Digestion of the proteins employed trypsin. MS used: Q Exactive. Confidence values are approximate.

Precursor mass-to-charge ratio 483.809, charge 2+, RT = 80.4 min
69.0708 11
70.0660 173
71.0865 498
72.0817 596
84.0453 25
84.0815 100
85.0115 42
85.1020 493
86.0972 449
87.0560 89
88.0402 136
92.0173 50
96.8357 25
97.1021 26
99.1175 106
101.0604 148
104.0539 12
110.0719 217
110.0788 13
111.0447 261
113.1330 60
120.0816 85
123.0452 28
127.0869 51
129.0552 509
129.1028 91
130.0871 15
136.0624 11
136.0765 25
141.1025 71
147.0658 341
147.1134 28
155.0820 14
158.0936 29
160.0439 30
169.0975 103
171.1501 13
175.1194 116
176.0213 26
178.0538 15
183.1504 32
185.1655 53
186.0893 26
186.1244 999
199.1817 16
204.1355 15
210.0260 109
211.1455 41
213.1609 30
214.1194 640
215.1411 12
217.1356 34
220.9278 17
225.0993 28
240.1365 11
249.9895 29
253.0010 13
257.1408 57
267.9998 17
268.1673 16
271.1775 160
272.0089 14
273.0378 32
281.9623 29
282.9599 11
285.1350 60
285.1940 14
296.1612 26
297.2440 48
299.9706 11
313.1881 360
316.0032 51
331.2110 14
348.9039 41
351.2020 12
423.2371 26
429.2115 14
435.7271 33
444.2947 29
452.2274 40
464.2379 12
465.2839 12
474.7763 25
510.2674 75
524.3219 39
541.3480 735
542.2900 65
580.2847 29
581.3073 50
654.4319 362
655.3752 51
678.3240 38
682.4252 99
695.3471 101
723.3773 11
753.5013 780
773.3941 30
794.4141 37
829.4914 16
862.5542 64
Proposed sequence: NVVLPIVGR, 0.99
Mods: none; Explained intensity: 52%; Cleavages seen: 6 of 8; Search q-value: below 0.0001; Order taken from the database: N1-V2, V7-G8
What each peak is: 70.0660 imm(P); 72.0817 imm(V); 86.0972 imm(L/I); 87.0560 a1; 158.0936 y1-NH3; 175.1194 y1; 183.1504 internal-LP-CO; 185.1655 internal-VL-CO; 186.1244 a2; 211.1455 internal-LP; 213.1609 internal-VL; 214.1194 b2; 271.1775 y5²⁺; 285.1940 a3; 296.1612 b3-NH3; 313.1881 b3; 331.2110 y3; 444.2947 y4; 524.3219 y5-NH3; 541.3480 y5; 654.4319 y6; 753.5013 y7
Likely also present: KQGDILVNASTFR (3+, m/z 483.60): 423.2371 y3; 429.2115 b4; 510.2674 y4; 581.3073 y5; 655.3752 b6; 695.3471 y6; 794.4141 y7